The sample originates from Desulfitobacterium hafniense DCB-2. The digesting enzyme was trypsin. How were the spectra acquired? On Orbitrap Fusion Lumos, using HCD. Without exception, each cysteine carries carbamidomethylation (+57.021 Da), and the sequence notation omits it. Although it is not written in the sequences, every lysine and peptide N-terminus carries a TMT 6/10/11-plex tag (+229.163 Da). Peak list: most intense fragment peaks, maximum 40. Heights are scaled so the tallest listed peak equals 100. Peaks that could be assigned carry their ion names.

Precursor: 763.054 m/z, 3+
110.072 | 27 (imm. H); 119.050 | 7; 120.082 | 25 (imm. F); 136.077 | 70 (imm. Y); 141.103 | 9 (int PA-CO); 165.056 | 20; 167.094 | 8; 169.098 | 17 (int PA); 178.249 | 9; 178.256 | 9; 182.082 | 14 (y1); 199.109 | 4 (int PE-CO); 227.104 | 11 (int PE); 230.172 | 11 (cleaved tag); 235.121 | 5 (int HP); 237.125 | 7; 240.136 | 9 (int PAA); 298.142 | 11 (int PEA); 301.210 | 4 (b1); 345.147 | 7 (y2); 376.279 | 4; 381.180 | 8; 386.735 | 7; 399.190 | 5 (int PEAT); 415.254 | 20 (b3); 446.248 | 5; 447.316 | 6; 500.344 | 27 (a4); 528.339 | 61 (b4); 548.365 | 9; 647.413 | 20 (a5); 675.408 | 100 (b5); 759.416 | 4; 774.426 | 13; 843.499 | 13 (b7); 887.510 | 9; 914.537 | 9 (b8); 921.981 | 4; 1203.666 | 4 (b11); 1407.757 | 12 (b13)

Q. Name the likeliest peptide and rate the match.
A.
  AGGLFPAASTTFGHPEATYY (0.99)